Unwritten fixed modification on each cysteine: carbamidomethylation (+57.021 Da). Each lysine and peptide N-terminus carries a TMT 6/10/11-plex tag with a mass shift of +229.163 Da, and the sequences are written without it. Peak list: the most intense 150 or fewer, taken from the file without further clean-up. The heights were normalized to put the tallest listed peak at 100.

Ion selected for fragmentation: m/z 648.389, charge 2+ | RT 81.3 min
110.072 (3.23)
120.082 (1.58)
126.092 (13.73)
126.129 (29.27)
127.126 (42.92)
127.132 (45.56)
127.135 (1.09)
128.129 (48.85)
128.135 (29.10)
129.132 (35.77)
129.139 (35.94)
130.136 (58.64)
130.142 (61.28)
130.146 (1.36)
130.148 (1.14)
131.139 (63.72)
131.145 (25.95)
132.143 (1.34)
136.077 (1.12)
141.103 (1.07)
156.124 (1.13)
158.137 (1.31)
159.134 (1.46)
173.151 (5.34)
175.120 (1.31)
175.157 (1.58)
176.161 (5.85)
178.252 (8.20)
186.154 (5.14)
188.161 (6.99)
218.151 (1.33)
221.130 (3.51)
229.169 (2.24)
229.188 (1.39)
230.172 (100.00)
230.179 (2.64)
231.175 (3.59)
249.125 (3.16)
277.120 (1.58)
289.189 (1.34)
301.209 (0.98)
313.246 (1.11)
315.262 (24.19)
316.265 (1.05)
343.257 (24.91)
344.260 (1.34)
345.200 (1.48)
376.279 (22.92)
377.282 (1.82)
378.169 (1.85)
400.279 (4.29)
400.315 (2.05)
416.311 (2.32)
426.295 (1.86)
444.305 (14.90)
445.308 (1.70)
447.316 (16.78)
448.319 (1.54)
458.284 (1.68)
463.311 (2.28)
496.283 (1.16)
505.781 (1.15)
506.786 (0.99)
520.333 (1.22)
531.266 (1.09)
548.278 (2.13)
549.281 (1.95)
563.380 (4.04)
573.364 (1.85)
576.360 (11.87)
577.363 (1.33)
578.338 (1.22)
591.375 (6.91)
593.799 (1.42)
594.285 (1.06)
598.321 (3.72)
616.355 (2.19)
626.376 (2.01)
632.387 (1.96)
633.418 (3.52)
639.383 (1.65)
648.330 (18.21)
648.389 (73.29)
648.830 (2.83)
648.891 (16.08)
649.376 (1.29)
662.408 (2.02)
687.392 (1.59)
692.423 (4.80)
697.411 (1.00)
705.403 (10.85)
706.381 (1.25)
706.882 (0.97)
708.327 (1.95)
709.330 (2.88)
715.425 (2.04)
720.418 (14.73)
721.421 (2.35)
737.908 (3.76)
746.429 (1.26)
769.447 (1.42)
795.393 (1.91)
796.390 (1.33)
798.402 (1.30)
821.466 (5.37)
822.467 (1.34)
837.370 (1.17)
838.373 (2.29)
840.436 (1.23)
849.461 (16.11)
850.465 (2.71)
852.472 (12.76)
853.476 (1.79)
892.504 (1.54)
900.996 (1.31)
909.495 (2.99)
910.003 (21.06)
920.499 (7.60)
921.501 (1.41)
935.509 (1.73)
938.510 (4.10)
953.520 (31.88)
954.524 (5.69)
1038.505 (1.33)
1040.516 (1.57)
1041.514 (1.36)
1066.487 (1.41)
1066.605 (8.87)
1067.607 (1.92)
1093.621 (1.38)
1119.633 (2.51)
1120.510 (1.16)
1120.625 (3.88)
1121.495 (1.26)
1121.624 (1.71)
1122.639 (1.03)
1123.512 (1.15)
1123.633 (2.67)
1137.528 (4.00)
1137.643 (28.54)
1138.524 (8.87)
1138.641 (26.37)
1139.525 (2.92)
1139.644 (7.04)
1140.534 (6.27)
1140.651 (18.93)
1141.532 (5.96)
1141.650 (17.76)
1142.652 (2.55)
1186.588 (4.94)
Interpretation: ITFEEAK
Assignment confidence: 0.99
Mods: only the fixed ones
Formula: C54[13C]8H100N10[15N]2O17
Calculated mass: 1294.7538 Da
Cleavages seen: 6 of 6
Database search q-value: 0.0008
From protein: Ubiquitin-associated-domain-containing protein (Dhaf_2232, B8FSQ4)
Protein's organism: Desulfitobacterium hafniense
Specificity: one end was not made by the enzyme
Order taken from the database: none
Fragment ions:
376.28	y(1) +K
447.32	y(2) +A
576.36	y(3) +E
705.40	y(4) +E
852.47	y(5) +F
953.52	y(6) +T
343.26	b(1) +I
444.31	b(2) +T
591.38	b(3) +F
720.42	b(4) +E
849.46	b(5) +E
920.50	b(6) +A
687.39	y(4)-H2O
935.51	y(6)-H2O
426.30	b(2)-H2O
573.36	b(3)-H2O
315.26	a(1)
416.31	a(2)
563.38	a(3)
692.42	a(4)
821.47	a(5)
892.50	a(6)
639.38	p-H2O++
648.39	p++
378.17	TFE internal
120.08	Imm-F
230.17	intact tag
126.13	reporter
127.13	reporter
127.13	reporter
127.14	reporter
128.13	reporter
128.14	reporter
129.13	reporter
129.14	reporter
130.14	reporter
130.14	reporter
130.15	reporter
130.15	reporter
131.14	reporter
131.15	reporter
132.14	reporter isotope
231.18	intact tag isotope
316.27	a(1) isotope
344.26	b(1) isotope
377.28	y(1) isotope
445.31	b(2) isotope
448.32	y(2) isotope
577.36	y(3) isotope
648.89	p++ isotope
721.42	b(4) isotope
822.47	a(5) isotope
850.47	b(5) isotope
853.48	y(5) isotope
921.50	b(6) isotope
954.52	y(6) isotope

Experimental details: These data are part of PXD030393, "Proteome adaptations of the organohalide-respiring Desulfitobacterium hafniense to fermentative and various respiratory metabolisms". organism=Desulfitobacterium hafniense DCB-2. The sample: strain: DCB-2; material: cells; extract: OFF-Gel peptide fraction; fraction: 02. Proteins were subjected to digestion with trypsin. Instrument: Orbitrap Fusion Lumos (fragmentation by HCD).